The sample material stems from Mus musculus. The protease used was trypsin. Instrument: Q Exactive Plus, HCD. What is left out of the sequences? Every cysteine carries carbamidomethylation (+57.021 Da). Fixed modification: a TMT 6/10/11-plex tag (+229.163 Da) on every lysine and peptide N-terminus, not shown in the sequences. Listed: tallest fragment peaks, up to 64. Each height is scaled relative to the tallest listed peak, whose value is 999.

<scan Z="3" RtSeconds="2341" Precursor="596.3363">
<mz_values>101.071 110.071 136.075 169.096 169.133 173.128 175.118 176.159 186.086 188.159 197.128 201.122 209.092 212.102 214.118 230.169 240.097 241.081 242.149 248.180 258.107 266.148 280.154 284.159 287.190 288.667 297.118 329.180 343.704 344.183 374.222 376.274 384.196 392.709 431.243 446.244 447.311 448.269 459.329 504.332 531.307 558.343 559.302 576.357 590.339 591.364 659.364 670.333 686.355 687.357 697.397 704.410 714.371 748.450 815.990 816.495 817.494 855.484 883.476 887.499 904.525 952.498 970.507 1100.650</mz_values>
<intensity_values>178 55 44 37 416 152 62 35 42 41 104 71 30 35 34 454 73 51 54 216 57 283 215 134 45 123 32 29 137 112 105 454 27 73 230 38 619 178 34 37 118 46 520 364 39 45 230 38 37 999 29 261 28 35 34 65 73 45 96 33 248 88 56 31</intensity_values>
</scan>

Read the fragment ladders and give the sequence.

The neutral mass of the precursor (m/z 596.3363, 3+) is 1785.987 Da.

y ions: C-terminus first, starting mass water plus a proton (19.018):
y1 376.274: +357.256 = K(+229.16)
y2 447.311: +71.037 = A
y3 576.357: +129.046 = E
y4 704.410: +128.053 = Q
y5 817.494: +113.084 = L/I
y6 904.525: +87.031 = S
y8 1100.650: +196.125 = a gap that may be P + V (this step gives no order)
From: last y ion; to: whole peptide (MH+); difference: 686.34 = a gap, not read here

From a start of one proton (1.007), the b ions read from the N-terminal end:
b1 287.190: +286.183 = G with the terminal +229.16
b2 374.222: +87.032 = S
b3 431.243: +57.021 = G
b4 559.302: +128.059 = Q
b5 687.357: +128.055 = Q
b7 883.476: +196.119 = a gap that may be P + V (this step gives no order)
b8 970.507: +87.031 = S

Together the steps give GSGQQ(196.119 Da)SLQEAK, with each open stretch written as its mass. Leu and Ile weigh the same, so both are written L.

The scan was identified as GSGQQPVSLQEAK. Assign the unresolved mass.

PV accounts for the 196.119 gap (calc. 196.121).
Total: 1785.999 Da calculated, 1785.987 Da from the precursor.

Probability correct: 0.99
Assigned peaks: 376.274 -> y1, 447.311 -> y2, 576.357 -> y3, 704.410 -> y4, 817.494 -> y5, 904.525 -> y6, 1100.650 -> y8, 287.190 -> b1, 374.222 -> b2, 431.243 -> b3, 559.302 -> b4, 687.357 -> b5, 883.476 -> b7, 970.507 -> b8, 558.343 -> y3-H2O, 343.704 -> y4-H2O^2, 887.499 -> y6-NH3, 670.333 -> b5-NH3, 952.498 -> b8-H2O, 531.307 -> a4, 659.364 -> a5, 855.484 -> a7, 590.339 -> parent-H2O^3, 169.133 -> int. PV-CO, 173.128 -> int. SL-CO, 186.086 -> int. GQ, 197.128 -> int. PV, 201.122 -> int. SL, 240.097 -> int. QE-H2O, 242.149 -> int. LQ, 258.107 -> int. QE, 266.148 -> int. PVS-H2O, 284.159 -> int. PVS, 329.180 -> int. SLQ, 101.071 -> imm Q, 230.169 -> cleaved tag